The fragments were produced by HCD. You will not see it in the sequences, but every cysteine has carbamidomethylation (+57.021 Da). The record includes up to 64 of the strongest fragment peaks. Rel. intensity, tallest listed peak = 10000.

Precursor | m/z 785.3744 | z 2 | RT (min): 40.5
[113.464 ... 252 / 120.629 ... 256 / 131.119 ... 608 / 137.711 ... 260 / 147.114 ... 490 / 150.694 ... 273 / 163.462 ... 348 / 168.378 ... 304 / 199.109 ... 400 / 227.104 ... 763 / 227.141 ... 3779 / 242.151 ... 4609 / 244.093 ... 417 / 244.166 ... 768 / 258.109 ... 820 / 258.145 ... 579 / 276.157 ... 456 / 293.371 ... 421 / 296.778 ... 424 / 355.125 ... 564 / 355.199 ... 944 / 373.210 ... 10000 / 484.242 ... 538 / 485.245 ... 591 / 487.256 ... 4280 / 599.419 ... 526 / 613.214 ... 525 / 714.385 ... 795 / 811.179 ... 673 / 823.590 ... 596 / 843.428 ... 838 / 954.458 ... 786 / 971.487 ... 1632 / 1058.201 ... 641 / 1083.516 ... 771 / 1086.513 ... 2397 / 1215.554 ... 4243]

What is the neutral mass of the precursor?
A neutral mass of 1568.734 Da follows from (m/z − 1.00728) × 2.

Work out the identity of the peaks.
{"y1 +K": 147.114, "y2 +E": 276.157, "y3 +P": 373.210, "y4 +N": 487.256, "y6 +NI": 714.385, "y7 +E": 843.428, "y8 +Q": 971.487, "y9 +D": 1086.513, "y10 +E": 1215.554, "b2 +(+42.01)-AL": 227.141, "b3 +Q": 355.199, "b4 +E": 484.242, "b9": 1083.516, "y2-H2O": 258.145, "y8-NH3": 954.458, "int PE-CO": 199.109, "int PE": 227.104, "int LQ": 242.151, "int DQ": 244.093, "int QE": 258.109}

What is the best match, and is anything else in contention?
(+42.01)-ALQEDQENINPEK
Confidence: near certain

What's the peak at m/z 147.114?
The peak at m/z 147.114 belongs to y1, i.e. the last residue (K), charge 1+.

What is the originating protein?
Cyclin-A2 (CCNA2, P20248), residues 25 to 37.